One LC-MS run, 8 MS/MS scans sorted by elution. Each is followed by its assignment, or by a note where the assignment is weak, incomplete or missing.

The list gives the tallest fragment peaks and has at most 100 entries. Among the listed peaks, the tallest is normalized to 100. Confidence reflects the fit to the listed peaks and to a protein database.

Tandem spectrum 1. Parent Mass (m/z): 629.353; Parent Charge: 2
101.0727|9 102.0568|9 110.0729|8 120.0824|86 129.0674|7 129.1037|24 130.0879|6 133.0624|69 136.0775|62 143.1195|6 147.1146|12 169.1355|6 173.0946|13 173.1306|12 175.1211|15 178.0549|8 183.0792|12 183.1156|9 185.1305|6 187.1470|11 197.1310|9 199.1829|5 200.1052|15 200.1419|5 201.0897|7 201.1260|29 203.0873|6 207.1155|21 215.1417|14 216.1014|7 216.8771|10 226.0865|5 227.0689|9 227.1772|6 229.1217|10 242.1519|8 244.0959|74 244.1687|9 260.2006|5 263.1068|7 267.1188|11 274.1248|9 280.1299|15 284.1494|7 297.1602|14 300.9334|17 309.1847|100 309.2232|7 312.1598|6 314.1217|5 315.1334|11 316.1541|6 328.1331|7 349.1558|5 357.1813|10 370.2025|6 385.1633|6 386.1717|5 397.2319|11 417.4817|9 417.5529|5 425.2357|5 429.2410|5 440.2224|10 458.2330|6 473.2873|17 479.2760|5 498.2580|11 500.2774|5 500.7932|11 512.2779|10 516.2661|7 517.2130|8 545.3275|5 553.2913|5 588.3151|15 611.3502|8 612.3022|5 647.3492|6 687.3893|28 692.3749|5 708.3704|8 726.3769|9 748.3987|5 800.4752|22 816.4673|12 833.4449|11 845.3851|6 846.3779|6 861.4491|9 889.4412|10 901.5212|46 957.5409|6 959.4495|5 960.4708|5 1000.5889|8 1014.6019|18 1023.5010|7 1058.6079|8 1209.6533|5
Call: DQITIVN(+0.98)NAIR (98%)
PTMs: deamidation on N7 | Backbone bonds with an ion: 7 of 10
Peak labels:
101.0727 imm Q
175.1211 y1
216.1014 a2
226.0865 b2-H2O
227.0689 b2-NH3
244.0959 b2
357.1813 b3
429.2410 internal TIVN(+0.98)
440.2224 b4-H2O
458.2330 b4
473.2873 y4
588.3151 y5
687.3893 y6
800.4752 y7
901.5212 y8
1014.6019 y9

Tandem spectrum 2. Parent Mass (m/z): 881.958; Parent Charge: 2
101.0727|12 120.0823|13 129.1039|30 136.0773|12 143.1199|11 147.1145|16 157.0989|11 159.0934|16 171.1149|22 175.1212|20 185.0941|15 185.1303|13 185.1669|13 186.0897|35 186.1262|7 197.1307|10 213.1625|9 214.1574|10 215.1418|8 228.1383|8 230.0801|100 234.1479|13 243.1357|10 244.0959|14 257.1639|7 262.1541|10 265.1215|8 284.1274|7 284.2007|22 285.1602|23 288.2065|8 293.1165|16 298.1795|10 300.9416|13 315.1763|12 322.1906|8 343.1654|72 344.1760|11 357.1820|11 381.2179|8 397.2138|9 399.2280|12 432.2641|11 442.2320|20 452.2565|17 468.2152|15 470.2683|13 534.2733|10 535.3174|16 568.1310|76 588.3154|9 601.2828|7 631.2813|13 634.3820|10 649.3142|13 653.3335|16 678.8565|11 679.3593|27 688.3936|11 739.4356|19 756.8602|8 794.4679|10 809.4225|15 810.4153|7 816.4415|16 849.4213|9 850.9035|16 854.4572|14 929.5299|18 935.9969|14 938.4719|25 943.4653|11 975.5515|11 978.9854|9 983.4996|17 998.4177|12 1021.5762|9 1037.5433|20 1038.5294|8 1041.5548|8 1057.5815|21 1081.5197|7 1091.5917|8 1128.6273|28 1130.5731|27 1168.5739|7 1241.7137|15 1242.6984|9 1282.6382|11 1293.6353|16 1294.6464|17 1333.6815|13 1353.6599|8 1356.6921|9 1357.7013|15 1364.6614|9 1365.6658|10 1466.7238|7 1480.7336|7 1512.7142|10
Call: SPITAYFEN(+0.98)NLSLHR (95%)
PTMs: deamidation on N9 | Backbone bonds with an ion: 9 of 14 | From protein: Ribosome biogenesis GTPase YqeH (yqeH, A0AB35FXV2)
Peak labels:
120.0823 imm F
136.0773 imm Y
157.0989 a2
175.1212 y1
185.0941 b2
298.1795 b3
381.2179 b4-H2O
399.2280 b4
452.2565 b5-H2O
470.2683 b5
739.4356 y6
854.4572 y7
983.4996 y8
1130.5731 y9
1293.6353 y10
1294.6464 y10 iso1
1364.6614 y11
1365.6658 y11 iso1

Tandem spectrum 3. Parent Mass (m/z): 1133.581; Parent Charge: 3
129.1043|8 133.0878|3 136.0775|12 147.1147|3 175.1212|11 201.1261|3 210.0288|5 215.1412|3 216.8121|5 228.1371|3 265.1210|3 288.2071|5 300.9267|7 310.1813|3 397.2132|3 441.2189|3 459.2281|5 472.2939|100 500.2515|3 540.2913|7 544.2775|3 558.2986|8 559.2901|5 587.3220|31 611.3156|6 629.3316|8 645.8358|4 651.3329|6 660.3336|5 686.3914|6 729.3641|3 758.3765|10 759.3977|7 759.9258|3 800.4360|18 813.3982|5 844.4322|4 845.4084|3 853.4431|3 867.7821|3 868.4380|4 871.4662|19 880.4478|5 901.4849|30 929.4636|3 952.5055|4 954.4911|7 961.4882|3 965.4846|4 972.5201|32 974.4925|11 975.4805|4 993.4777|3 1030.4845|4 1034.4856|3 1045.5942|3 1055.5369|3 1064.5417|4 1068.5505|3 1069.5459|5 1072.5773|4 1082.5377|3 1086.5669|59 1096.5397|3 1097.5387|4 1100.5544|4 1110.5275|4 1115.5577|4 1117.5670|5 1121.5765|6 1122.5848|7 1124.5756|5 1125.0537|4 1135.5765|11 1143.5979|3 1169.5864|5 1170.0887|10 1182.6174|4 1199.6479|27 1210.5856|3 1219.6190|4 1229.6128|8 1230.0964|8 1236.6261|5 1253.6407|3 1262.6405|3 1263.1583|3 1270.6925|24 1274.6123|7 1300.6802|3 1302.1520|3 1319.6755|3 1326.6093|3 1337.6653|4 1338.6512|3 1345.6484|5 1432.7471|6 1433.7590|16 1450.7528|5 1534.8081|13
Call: NDKTVAEITYTTINNGQTYAINATNVDPSLR selected as M+1 (90%)
PTMs: none | Backbone bonds with an ion: 23 of 30
Peak labels:
136.0775 imm Y
175.1212 y1
201.1261 internal TV
215.1412 internal IT
228.1371 y4-NH3(2+)
265.1210 internal TY
288.2071 y2
441.2189 b4-H2O
459.2281 b4
472.2939 y4
558.2986 b5
559.2901 b10-H2O(2+)
587.3220 y5
629.3316 b6
660.3336 b12-H2O(2+)
686.3914 y6
758.3765 b7
759.3977 y14-NH3(2+)
800.4360 y7
868.4380 b16(2+)
871.4662 b8
901.4849 y8
965.4846 y18-H2O(2+)
972.5201 y9
974.4925 y18(2+)
1068.5505 y10-H2O
1069.5459 y10-NH3
1086.5669 y10
1117.5670 b10-H2O
1135.5765 b10
1182.6174 y11-NH3
1199.6479 y11
1236.6261 b11
1270.6925 y12
1319.6755 b12-H2O
1337.6653 b12
1432.7471 b13-H2O
1433.7590 y13
1450.7528 b13
1534.8081 y14

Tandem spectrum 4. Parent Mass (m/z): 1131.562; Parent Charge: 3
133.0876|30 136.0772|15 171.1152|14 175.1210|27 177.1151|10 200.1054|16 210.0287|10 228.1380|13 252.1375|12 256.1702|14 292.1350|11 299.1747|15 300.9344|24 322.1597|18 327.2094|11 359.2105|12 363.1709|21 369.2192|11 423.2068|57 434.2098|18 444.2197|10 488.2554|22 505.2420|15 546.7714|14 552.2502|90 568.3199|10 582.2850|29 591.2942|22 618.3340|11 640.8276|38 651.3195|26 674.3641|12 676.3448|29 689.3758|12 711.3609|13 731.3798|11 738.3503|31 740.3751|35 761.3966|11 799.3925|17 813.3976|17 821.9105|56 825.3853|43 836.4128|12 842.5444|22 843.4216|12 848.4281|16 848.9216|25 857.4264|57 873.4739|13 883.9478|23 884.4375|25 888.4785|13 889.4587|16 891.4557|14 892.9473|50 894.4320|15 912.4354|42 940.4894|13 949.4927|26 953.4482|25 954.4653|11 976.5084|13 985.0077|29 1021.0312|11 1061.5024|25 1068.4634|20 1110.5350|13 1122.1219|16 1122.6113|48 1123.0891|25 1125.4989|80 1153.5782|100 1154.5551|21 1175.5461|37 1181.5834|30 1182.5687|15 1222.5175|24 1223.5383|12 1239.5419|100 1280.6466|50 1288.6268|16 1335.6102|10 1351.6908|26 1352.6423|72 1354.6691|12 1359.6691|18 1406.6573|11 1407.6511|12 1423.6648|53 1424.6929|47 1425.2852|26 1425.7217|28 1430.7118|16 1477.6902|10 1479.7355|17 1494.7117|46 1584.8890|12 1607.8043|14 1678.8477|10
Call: LLDHMTSNPTAVAQYAAIAALNGN(+0.98)QSSVETM(+15.99)R selected as M+1 (90%)
PTMs: deamidation on N24 and oxidation on M31 | Backbone bonds with an ion: 25 of 31 | From protein: Aminotransferase (KII88_07490, A0AB35G087)
Peak labels:
136.0772 imm Y
171.1152 internal AV
175.1210 y1
200.1054 internal AQ
228.1380 internal LN
256.1702 internal AAI
292.1350 internal QY
299.1747 internal VAQ
322.1597 y2
327.2094 internal AAIA
359.2105 y3-CH4SO
363.1709 internal AQY
369.2192 internal PTAV
423.2068 y3
434.2098 internal AQYA
488.2554 y4-CH4SO
505.2420 b9(2+)
546.7714 b10-H2O(2+)
552.2502 y4
568.3199 internal PTAVAQ
582.2850 b11-H2O(2+)
591.2942 b11(2+)
640.8276 b12(2+)
651.3195 y5
676.3448 b13(2+)
711.3609 b6
738.3503 y6
740.3751 b14(2+)
813.3976 b15-NH3(2+)
821.9105 b15(2+)
825.3853 y7
848.4281 b16-H2O(2+)
848.9216 b16-NH3(2+)
857.4264 b16(2+)
883.9478 b17-H2O(2+)
884.4375 b17-NH3(2+)
892.9473 b17(2+)
894.4320 b8-H2O
912.4354 b8
940.4894 b18-H2O(2+)
949.4927 b18(2+)
953.4482 y8
985.0077 b19(2+)
1061.5024 y10-CH4SO
1068.4634 y9
1110.5350 b10
1125.4989 y10
1153.5782 a11
1175.5461 y11-CH4SO
1181.5834 b11
1222.5175 y11-NH3
1239.5419 y11
1280.6466 b12
1288.6268 y25-H2O(2+)
1335.6102 y12-NH3
1351.6908 b13
1352.6423 y12
1359.6691 y13-CH4SO
1423.6648 y13
1430.7118 y14-CH4SO
1477.6902 y14-NH3
1479.7355 b14
1494.7117 y14
1607.8043 y15

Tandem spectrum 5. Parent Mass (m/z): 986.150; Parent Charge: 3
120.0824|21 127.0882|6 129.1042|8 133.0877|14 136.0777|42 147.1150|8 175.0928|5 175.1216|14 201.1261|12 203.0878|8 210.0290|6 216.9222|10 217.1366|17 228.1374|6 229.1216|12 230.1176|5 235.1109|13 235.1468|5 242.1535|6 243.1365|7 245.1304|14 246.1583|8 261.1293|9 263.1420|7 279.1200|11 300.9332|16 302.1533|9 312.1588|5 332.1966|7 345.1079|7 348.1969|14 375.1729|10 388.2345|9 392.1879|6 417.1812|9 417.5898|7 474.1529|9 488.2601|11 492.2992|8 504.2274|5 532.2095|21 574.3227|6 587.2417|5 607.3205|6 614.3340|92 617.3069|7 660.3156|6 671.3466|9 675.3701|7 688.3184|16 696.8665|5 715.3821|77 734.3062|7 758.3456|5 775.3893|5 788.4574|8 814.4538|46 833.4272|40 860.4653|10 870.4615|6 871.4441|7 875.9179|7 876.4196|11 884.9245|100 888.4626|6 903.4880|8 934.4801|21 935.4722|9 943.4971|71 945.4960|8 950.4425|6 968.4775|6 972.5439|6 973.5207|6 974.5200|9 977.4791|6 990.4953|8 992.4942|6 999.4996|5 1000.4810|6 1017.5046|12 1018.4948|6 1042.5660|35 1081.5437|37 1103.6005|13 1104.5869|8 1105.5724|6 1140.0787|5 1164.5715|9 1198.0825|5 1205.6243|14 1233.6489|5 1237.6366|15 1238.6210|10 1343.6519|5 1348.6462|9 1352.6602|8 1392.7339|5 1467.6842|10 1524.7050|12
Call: LM(+15.99)NLEASLEFLNDDEYVEVTPENVR selected as M+1 (95%)
PTMs: oxidation on M2 | Backbone bonds with an ion: 15 of 24
Peak labels:
120.0824 imm F
136.0777 imm Y
175.1216 y1
261.1293 b2
345.1079 internal NDD
375.1729 b3
388.2345 y3
392.1879 internal EYV
474.1529 internal NDDE
488.2601 b4
614.3340 y5
617.3069 b5
715.3821 y6
758.3456 b7-NH3
814.4538 y7
860.4653 a8
870.4615 b8-H2O
871.4441 b8-NH3
888.4626 b8
943.4971 y8
999.4996 b9-H2O
1000.4810 b9-NH3
1017.5046 b9
1042.5660 y9
1164.5715 b10
1205.6243 y10

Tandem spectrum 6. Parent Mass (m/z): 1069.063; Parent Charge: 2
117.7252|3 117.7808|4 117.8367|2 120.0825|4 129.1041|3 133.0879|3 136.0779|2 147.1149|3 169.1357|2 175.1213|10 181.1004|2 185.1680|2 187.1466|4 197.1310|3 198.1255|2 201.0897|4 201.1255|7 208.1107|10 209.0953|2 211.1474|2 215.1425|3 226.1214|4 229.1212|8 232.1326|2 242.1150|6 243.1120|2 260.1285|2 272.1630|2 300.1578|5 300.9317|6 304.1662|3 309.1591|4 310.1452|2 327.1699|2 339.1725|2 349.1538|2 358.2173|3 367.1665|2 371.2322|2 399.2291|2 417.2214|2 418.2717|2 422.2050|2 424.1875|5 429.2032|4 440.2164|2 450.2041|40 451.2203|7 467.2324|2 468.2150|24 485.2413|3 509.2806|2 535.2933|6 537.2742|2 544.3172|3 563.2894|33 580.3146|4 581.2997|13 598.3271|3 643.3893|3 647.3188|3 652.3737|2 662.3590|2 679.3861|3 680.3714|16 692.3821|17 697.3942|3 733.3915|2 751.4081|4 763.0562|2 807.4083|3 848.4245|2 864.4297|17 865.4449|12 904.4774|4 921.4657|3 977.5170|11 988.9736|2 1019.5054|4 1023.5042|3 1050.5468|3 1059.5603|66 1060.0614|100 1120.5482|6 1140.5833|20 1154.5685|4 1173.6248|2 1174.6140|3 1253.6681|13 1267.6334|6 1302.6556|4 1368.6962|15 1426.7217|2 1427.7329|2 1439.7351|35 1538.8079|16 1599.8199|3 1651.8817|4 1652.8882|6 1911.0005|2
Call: QPTGTLVADIYLGDQIFER selected as M+1 (99%)
PTMs: none | Backbone bonds with an ion: 14 of 18 | From protein: NAD kinase (nadK, A0AB35FXK2)
Peak labels:
120.0825 imm F
136.0779 imm Y
175.1213 y1
187.1466 internal TL-CO
197.1310 internal TL-H2O
198.1255 a2
201.1255 internal DI-CO
208.1107 b2-H2O
209.0953 b2-NH3
215.1425 internal TL
226.1214 b2
229.1212 internal DI
242.1150 internal TGT-H2O
260.1285 internal TGT
272.1630 internal GTL
300.1578 internal ADI
304.1662 y2
309.1591 b3-H2O
310.1452 b3-NH3
327.1699 b3
367.1665 b4-NH3
371.2322 internal GTLV
399.2291 internal LVAD
467.2324 b5-H2O
468.2150 b5-NH3
485.2413 b5
580.3146 b6-H2O
581.2997 b6-NH3
598.3271 b6
679.3861 b7-H2O
680.3714 b7-NH3
692.3821 y5
697.3942 b7
751.4081 b8-NH3
807.4083 y6
864.4297 y7
865.4449 b9-H2O
977.5170 y8
1059.5603 precursor-H2O(2+)
1060.0614 precursor-NH3(2+)
1140.5833 y9
1253.6681 y10
1368.6962 y11
1427.7329 b14-NH3
1439.7351 y12
1538.8079 y13
1651.8817 y14
1652.8882 y14 iso1
1911.0005 y17

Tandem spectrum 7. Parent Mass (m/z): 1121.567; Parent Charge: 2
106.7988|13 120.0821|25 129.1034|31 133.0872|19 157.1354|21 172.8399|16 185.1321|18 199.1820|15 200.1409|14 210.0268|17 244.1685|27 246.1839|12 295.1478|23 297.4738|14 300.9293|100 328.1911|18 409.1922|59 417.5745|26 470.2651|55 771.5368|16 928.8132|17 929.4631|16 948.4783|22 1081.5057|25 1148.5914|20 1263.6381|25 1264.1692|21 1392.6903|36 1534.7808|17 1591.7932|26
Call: TSEIQFNKVTVDGKQM(+15.99)DQR selected as M+2 (55%)
Peak labels:
120.0821 imm F
948.4783 b8
1148.5914 b10
1534.7808 y13

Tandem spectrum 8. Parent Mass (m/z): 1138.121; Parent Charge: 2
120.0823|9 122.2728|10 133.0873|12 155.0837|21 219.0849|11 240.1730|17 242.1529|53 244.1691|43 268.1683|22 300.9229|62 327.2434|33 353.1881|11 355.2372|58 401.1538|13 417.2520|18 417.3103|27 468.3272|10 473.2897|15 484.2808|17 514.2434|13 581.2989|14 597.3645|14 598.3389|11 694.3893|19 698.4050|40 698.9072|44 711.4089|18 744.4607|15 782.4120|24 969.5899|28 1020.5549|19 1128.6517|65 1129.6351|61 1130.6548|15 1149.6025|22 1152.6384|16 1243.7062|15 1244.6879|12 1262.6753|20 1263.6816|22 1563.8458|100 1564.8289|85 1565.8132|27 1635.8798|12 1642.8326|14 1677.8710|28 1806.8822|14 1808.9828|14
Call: IGALIENPGFLEFETGLANLR selected as M+1 (90%)
PTMs: none | Backbone bonds with an ion: 9 of 20
Peak labels:
120.0823 imm F
242.1529 b3
327.2434 a4
355.2372 b4
468.3272 b5
473.2897 y4
597.3645 b6
694.3893 b7-NH3
711.4089 b7
782.4120 y14(2+)
1020.5549 y9
1149.6025 y10
1244.6879 y11-H2O
1262.6753 y11
1263.6816 y11 iso1
1563.8458 y14
1677.8710 y15
1806.8822 y16

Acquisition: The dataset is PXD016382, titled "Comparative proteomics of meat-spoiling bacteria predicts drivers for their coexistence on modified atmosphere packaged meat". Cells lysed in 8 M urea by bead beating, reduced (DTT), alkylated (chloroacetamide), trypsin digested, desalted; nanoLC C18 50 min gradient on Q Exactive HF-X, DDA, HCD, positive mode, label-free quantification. Peptides were generated by digestion with trypsin. Mass spectrometer Q Exactive HF-X, fragmentation HCD.